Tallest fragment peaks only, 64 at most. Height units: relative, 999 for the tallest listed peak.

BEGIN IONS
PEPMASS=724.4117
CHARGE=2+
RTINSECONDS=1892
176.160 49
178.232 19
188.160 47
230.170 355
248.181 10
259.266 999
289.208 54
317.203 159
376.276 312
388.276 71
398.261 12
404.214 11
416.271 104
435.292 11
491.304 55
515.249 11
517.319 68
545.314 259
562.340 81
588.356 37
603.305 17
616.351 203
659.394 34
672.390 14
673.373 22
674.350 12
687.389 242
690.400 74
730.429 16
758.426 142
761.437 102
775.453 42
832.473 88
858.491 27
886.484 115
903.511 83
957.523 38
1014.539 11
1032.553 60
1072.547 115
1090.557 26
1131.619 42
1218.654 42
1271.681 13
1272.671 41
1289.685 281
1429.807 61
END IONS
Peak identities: 230.170: cleaved tag; 289.208: a1; 317.203: b1; 376.276: y1; 388.276: a2; 398.261: b2-H2O; 416.271: b2; 491.304: y2; 517.319: a3; 545.314: b3; 562.340: y3; 588.356: a4; 616.351: b4; 659.394: a5; 672.390: y4-H2O; 673.373: y4-NH3; 687.389: b5; 690.400: y4; 730.429: a6; 758.426: b6; 761.437: y5; 832.473: y6; 858.491: a7; 886.484: b7; 903.511: y7; 957.523: b8; 1014.539: y8-H2O; 1032.553: y8; 1072.547: b9; 1131.619: y9
Proposed peptide: (+229.16)-SVEAAAQADK(+229.16), 0.99
PTMs: a TMT 6/10/11-plex tag on the N-terminus and a TMT 6/10/11-plex tag on K10
Precursor error: +0.3 ppm
Cleavages seen: 9 of 9
Species: Bacillus subtilis
Measured neutral mass: 1446.809 Da

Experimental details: Organism: Bacillus subtilis PY79. Recorded for this sample: strain: PY79; material: mature spores; extract: high pH reversed-phase peptide fraction; fraction: 2. Digestion protease: trypsin. Instrument = Orbitrap Fusion.